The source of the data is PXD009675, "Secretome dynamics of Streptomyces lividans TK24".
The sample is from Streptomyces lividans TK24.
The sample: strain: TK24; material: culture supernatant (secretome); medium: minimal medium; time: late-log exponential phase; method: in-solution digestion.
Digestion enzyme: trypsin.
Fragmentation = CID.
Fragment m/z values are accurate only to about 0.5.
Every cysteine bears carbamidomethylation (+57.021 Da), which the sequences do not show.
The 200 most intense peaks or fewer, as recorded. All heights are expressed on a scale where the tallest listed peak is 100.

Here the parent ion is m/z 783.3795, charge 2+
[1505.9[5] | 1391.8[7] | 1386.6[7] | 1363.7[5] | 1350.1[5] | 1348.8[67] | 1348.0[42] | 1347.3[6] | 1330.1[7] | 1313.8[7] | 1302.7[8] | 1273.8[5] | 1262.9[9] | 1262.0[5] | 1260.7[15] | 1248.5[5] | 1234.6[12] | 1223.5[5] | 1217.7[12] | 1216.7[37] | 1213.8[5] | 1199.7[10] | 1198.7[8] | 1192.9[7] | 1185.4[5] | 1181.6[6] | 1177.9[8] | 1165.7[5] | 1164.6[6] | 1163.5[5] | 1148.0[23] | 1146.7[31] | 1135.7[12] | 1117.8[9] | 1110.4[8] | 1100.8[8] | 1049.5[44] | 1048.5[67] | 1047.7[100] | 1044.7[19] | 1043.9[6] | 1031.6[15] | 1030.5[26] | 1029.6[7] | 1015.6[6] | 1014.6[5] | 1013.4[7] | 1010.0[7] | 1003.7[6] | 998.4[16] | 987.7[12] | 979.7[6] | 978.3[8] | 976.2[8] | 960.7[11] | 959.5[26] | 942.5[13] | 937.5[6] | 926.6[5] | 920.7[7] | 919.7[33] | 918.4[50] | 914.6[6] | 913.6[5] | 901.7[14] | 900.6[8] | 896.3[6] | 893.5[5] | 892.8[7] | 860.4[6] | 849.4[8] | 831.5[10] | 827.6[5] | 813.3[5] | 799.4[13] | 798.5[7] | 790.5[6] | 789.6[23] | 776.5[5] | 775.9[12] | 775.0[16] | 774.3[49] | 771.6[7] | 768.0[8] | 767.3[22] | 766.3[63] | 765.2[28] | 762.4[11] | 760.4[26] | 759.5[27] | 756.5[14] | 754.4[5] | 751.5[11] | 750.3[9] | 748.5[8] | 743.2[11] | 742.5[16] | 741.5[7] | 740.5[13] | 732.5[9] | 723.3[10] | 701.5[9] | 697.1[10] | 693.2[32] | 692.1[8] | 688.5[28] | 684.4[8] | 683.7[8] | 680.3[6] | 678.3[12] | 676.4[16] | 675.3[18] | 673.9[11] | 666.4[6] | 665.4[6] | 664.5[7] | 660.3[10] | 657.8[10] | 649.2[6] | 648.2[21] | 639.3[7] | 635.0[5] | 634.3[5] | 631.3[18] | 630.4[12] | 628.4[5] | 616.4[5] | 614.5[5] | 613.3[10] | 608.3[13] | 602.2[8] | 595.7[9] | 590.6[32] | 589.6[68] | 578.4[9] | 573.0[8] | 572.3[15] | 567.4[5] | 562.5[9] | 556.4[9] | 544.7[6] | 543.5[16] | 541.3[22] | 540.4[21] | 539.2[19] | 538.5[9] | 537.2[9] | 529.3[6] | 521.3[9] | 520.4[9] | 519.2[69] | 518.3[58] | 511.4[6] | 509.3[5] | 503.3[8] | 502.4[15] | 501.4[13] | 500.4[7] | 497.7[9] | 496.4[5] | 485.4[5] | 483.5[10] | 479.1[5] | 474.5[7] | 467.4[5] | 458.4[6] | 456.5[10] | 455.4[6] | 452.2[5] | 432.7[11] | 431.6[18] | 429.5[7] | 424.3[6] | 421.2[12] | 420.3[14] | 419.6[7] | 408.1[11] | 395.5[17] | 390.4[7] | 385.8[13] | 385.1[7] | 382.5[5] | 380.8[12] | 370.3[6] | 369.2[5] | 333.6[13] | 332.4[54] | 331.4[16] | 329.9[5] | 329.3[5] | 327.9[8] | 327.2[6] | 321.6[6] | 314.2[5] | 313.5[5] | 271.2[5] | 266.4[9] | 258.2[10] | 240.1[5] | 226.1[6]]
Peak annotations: 332.4 [y4], 431.6 [y5], 518.3 [y6], 589.6 [y7], 688.5 [y8], 789.6 [y9], 395.5 [y9++], 918.4 [y10], 1047.7 [y11], 1146.7 [y12], 1260.7 [y13], 1348.0 [y14], 420.3 [b4], 519.2 [b5], 648.2 [b6], 1135.7 [b11], 1234.6 [b12], 500.4 [y6-H2O], 771.6 [y9-H2O], 900.6 [y10-H2O], 1029.6 [y11-H2O], 502.4 [b5-NH3], 630.4 [b6-H2O], 759.5 [b7-H2O], 860.4 [b8-H2O], 959.5 [b9-H2O], 1216.7 [b12-H2O], 1273.8 [b13-H2O], 501.4 [b5-H2O or y6-NH3], 631.3 [b6-NH3 or y13++], 1030.5 [b10-H2O or y11-NH3], 774.3 [precursor-H2O++], 520.4 [b5 13C], 590.6 [y7 13C], 649.2 [b6 13C], 790.5 [y9 13C], 960.7 [b9-H2O 13C], 1217.7 [b12-H2O 13C]
Assignment: AM(ox)SNVEETVASVGAGK, probability 0.99
Molecular formula: C63H108N18O26S
Calculated monoisotopic mass: 1564.7403 Da
Mass error: +2.7 ppm
Cleavages seen: 11 of 15
Source protein: Lipoprotein (SLIV_18415, A0ABM5R355)
Measured neutral mass: 1564.744 Da